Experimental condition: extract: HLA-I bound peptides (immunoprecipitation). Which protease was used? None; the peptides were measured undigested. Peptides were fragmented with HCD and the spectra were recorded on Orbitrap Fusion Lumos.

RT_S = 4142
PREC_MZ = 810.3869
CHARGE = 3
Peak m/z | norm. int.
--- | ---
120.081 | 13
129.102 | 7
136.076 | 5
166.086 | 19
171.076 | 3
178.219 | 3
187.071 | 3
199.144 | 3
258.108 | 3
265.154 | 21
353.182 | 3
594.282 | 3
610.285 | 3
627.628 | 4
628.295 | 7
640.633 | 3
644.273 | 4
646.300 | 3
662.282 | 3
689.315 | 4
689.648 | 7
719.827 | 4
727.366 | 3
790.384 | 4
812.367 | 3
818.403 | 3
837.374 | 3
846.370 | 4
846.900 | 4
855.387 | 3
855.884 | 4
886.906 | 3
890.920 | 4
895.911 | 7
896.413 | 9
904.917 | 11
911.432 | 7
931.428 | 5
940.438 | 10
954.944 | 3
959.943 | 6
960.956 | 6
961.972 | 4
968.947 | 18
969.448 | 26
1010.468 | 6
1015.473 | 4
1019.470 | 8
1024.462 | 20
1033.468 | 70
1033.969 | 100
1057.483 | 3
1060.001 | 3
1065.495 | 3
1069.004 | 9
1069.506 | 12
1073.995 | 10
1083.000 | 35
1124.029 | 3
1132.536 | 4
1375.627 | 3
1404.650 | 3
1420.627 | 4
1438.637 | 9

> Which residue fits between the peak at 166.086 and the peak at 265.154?
Gap: 99.068 | Match: valine (V) | Residue mass: 99.068

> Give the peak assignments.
{"166.086": "y1 +F", "265.154": "y2 +V", "662.282": "b6", "790.384": "b7 +K", "1010.468": "b9 +GY", "1438.637": "b13", "719.827": "b13++", "855.387": "b16++ +PSS", "904.917": "b17++ +V", "940.438": "b18++ +A", "968.947": "b19++ +G", "1033.468": "b20++ +E", "1083.000": "b21++ +V", "1132.536": "b22++ +V", "644.273": "b6-H2O", "1420.627": "b13-H2O", "846.370": "b16-H2O++", "895.911": "b17-H2O++", "896.413": "b17-NH3++", "931.428": "b18-H2O++", "959.943": "b19-H2O++", "1024.462": "b20-H2O++", "1073.995": "b21-H2O++", "1124.029": "b22-NH3++", "187.071": "int GE", "199.144": "int VV", "258.108": "int AGE", "120.081": "imm. F", "136.076": "imm. Y", "855.884": "b16++ isotope", "969.448": "b19++ isotope", "1033.969": "b20++ isotope"}

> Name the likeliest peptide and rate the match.
EDGTKMKGYSFGHPSSVAGEVVF, 99%

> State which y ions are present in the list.
y1 and y2.